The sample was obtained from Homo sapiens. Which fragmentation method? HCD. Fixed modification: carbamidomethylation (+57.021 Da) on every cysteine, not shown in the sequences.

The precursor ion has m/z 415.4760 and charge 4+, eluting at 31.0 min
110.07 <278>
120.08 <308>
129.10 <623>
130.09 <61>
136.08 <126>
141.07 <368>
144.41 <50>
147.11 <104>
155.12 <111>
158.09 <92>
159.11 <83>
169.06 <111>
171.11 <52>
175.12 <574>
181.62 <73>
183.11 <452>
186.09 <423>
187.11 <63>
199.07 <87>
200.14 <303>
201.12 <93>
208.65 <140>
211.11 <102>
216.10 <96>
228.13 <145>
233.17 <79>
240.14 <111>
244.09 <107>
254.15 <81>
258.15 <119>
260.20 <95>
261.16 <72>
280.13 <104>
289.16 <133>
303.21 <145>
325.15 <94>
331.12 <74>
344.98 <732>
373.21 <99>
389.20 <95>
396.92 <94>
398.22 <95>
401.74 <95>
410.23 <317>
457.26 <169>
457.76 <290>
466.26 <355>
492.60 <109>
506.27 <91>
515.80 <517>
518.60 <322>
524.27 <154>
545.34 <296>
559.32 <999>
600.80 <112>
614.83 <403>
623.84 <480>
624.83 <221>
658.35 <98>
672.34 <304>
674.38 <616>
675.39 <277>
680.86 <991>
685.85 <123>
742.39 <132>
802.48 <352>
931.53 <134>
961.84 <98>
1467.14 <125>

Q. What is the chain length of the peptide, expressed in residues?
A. 14 residues.

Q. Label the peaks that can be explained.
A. 158.09 is a2; 159.11 is int(SV-CO); 169.06 is b2-NH3; 175.12 is y1; 186.09 is b2; 187.11 is int(SV); 200.14 is y3-NH3^2; 208.65 is y3^2; 216.10 is int(NE-CO); 228.13 is int(NL); 240.14 is int(EK-H2O); 244.09 is int(NE); 258.15 is int(EK); 303.21 is y2; 373.21 is y9^3; 401.74 is y6^2; 457.26 is y7-H2O^2; 466.26 is y7^2; 515.80 is y8^2; 545.34 is y4; 559.32 is y9^2; 614.83 is y10-H2O^2; 623.84 is y10^2; 672.34 is y11-NH3^2; 674.38 is y5; 680.86 is y11^2; 802.48 is y6; 931.53 is y7

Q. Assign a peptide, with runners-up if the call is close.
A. ANLNESVEKEELKR [99%]

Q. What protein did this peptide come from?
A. Protein tyrosine phosphatase domain-containing protein 1 (PTPDC1, A2A3K4), residues 598 to 611.